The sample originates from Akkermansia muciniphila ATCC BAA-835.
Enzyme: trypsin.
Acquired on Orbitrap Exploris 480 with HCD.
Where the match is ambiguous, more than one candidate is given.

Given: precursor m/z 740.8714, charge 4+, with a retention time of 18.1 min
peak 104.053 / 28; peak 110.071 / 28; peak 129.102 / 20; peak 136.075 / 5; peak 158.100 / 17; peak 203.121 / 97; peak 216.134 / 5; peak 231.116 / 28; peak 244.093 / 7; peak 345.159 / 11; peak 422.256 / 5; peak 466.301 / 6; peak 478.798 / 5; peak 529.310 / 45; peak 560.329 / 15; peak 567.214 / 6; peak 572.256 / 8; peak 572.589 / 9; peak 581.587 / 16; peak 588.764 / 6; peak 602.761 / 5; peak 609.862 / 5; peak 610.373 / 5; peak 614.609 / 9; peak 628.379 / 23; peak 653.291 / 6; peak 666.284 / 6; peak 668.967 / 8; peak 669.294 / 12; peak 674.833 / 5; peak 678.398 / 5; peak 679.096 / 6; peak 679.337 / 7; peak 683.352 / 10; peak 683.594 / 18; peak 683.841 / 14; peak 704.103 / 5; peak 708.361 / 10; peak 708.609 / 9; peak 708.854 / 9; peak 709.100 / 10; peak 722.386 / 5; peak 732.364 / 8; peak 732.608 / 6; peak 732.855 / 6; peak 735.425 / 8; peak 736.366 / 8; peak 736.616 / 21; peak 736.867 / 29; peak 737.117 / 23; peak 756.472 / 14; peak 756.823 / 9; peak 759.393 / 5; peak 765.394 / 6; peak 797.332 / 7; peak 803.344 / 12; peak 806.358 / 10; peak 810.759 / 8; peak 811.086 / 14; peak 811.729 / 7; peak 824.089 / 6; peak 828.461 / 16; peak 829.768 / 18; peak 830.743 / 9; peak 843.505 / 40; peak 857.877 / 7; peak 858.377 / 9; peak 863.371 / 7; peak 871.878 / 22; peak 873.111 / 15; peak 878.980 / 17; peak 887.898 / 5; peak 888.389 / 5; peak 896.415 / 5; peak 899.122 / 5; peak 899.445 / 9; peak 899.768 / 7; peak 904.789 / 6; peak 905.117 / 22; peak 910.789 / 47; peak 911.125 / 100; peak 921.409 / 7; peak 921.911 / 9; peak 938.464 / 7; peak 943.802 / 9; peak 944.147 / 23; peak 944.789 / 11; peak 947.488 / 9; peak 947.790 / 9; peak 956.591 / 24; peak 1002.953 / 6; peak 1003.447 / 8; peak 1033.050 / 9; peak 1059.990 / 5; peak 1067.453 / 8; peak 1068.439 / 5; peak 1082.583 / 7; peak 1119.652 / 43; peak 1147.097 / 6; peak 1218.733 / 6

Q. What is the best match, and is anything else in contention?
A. MVNEGHEVGNHTWNHVYLSKVPREK
Probability: 0.99

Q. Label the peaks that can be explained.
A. 911.125 -> y23(3+) isotope, 203.121 -> a2, 910.789 -> y23(3+), 529.310 -> y4, 1119.652 -> y9, 843.505 -> y7, 736.867 -> prec-NH3(4+) isotope, 104.053 -> imm. M, 110.071 -> imm. H, 231.116 -> b2, 956.591 -> y8, 737.117 -> prec-NH3(4+) 2nd isotope, 628.379 -> y5, 871.878 -> b15(2+), 736.616 -> prec-NH3(4+), 129.102 -> y1-H2O, 829.768 -> y21(3+), 878.980 -> y14(2+), 828.461 -> y13(2+), 581.587 -> b15(3+), 560.329 -> y9(2+), 756.472 -> y6, 811.086 -> y20(3+) isotope, 803.344 -> b14(2+), 345.159 -> b3, 1033.050 -> y17(2+), 614.609 -> b16(3+), 921.911 -> b16(2+) isotope, 943.802 -> y24(3+), 668.967 -> b17(3+), 1003.447 -> b17(2+) isotope, 736.366 -> prec-H2O(4+), 1067.453 -> b10, 735.425 -> y12(2+), 810.759 -> y20(3+), 863.371 -> b15-NH3(2+), 1082.583 -> y18(2+), 921.409 -> b16(2+), 244.093 -> int(NE), 797.332 -> b7, 1218.733 -> y10, 653.291 -> b12(2+), 1147.097 -> y19(2+), 1002.953 -> b17(2+), 422.256 -> y7(2+), 602.761 -> b11(2+), 216.134 -> int(SK), 610.373 -> y5-H2O, 609.862 -> y10(2+), 678.398 -> y11(2+), 136.075 -> imm. Y, 478.798 -> y8(2+)

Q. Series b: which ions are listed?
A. b2, b3, b7, b10, b11, b12, b14, b15, b16 and b17.

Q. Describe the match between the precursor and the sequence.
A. m/z calculated: 740.8701. Resulting error: +1.8 ppm.